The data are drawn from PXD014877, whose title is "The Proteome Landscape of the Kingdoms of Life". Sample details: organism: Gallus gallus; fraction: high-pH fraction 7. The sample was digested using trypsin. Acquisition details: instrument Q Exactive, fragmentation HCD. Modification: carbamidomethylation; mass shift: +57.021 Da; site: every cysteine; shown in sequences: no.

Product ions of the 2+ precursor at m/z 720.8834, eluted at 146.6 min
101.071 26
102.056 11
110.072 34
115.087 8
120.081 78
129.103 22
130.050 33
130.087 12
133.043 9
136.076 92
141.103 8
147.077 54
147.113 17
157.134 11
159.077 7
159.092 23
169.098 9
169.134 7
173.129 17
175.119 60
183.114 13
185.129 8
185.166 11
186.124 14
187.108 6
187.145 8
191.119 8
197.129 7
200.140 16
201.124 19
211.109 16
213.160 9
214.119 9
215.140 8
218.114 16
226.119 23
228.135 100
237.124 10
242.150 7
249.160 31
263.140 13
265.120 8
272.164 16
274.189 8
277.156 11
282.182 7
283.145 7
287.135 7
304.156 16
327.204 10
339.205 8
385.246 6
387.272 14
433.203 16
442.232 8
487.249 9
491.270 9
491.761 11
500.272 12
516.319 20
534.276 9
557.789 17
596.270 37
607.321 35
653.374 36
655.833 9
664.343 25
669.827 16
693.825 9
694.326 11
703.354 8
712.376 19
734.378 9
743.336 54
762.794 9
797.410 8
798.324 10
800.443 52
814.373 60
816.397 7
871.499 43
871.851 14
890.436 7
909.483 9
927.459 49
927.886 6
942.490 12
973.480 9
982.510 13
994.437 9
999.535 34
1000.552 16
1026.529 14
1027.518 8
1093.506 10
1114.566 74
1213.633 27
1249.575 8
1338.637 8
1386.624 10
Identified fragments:
- 101.071: immonium Q
- 102.056: immonium E
- 110.072: immonium H
- 120.081: immonium F
- 175.119: y1
- 200.140: a2
- 211.109: b2-17
- 228.135: b2
- 274.189: y2
- 327.204: b3
- 387.272: y3
- 442.232: b4
- 491.270: y8-18^2
- 491.761: y8-17^2
- 500.272: y8^2
- 516.319: y4
- 557.789: y9^2
- 607.321: y10^2
- 653.374: y5
- 655.833: y11-17^2
- 664.343: y11^2
- 712.376: p-17^2
- 800.443: y6
- 982.510: y8-17
- 999.535: y8
- 1114.566: y9
- 1213.633: y10
Top candidate: LNVDQAFHELVR
Reliability: very strong
Calculated mass: 1439.7521 Da
Explained intensity: 40%
Cleavages seen: 10 of 11
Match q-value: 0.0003
Protein match: Related RAS viral (r-ras) onco homolog (RRAS, Q5ZIW8)
Organism: Gallus gallus
Observed mass: 1439.752 Da